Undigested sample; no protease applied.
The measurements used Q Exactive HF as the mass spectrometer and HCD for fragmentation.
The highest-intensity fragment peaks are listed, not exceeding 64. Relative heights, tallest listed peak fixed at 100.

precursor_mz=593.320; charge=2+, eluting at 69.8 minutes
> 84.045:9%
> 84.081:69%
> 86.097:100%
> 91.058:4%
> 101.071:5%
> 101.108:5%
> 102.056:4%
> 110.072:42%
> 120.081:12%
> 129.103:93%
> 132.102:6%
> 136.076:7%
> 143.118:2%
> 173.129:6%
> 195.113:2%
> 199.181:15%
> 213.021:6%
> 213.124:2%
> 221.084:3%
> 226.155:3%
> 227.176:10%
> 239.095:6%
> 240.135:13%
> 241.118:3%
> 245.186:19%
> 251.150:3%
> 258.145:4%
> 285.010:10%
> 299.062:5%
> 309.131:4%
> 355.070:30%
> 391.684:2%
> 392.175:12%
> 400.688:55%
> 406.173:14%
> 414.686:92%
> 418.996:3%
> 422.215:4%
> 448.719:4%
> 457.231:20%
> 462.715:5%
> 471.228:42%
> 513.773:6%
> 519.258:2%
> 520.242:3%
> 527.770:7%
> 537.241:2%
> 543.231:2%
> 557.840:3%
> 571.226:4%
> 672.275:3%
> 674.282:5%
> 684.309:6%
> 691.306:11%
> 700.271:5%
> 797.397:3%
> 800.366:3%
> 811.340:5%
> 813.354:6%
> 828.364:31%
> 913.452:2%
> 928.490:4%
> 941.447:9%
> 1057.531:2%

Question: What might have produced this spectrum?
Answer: KEFDNGHLLL
Confidence in the match: 0.99

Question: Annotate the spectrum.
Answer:
- y1, 132.10
- y2, 245.19
- y8, 928.49
- y9, 1057.53
- b2, 258.15
- b4, 520.24
- b6, 691.31
- b7, 828.36
- b7++, 414.69
- b8, 941.45
- b8++, 471.23
- b9++, 527.77
- y2-H2O, 227.18
- b2-H2O, 240.14
- b2-NH3, 241.12
- b5-NH3++, 309.13
- b6-NH3, 674.28
- b7-NH3, 811.34
- b7-NH3++, 406.17
- b8-NH3++, 462.72
- b9-NH3++, 519.26
- a1, 101.11
- a7, 800.37
- a8, 913.45
- int. HL, 251.15
- int. NGHL, 422.22
- Imm-E-H2O, 84.05
- Imm-K-NH3, 84.08
- Imm-L/I, 86.10
- Imm-E, 102.06
- Imm-H, 110.07
- Imm-F, 120.08

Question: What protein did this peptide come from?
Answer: E3 SUMO-protein ligase ZNF451 (ZNF451, Q9Y4E5), residues 178 to 187.